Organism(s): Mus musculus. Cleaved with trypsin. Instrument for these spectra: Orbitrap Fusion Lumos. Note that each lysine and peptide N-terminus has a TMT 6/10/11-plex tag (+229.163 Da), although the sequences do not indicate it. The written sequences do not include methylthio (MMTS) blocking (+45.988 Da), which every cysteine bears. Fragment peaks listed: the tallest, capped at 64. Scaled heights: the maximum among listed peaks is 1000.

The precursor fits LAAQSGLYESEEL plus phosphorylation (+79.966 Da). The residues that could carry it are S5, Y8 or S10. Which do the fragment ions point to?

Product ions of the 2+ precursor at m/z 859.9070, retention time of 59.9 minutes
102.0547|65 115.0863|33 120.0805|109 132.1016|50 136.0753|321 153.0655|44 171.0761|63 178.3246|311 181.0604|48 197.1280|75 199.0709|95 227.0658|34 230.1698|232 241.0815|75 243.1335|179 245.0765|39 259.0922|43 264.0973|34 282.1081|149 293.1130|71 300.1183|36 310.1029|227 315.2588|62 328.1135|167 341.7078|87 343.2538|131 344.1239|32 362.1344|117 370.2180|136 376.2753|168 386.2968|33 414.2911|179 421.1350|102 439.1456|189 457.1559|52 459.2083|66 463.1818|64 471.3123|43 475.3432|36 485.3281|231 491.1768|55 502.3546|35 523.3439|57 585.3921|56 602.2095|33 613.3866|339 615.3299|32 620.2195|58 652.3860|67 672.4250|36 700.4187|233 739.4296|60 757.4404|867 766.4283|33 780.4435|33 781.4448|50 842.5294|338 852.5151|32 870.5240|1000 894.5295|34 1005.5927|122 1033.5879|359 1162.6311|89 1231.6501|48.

A modification at S10 accounts for b8 at 1033.5879 and b9 at 1162.6311, whereas one at Y8 does not. Judged by b6 at 757.4404, b7 at 870.5240 and b8 at 1033.5879, the fit is to S10 and not to S5. Position of the modification: S10. Written out: LAAQSGLYES[Phospho]EEL.

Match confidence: 0.99
Annotated peaks:
b7: 870.52
b6: 757.44
b8: 1033.59
b4: 613.39
a7: 842.53
imm Y: 136.08
b5: 700.42
tag ion: 230.17
b3: 485.33
b2: 414.29
y2-H2O: 243.13
b1: 343.25
a8: 1005.59
b9: 1162.63
int. EE-H2O: 241.08
int. YE: 293.11
y4-H3PO4: 459.21
imm E: 102.05
a1: 315.26
b6-H2O: 739.43
a4: 585.39
y1: 132.10
b10-H3PO4: 1231.65
int. EE: 259.09
a5: 672.43
a2: 386.30
b7-H2O: 852.52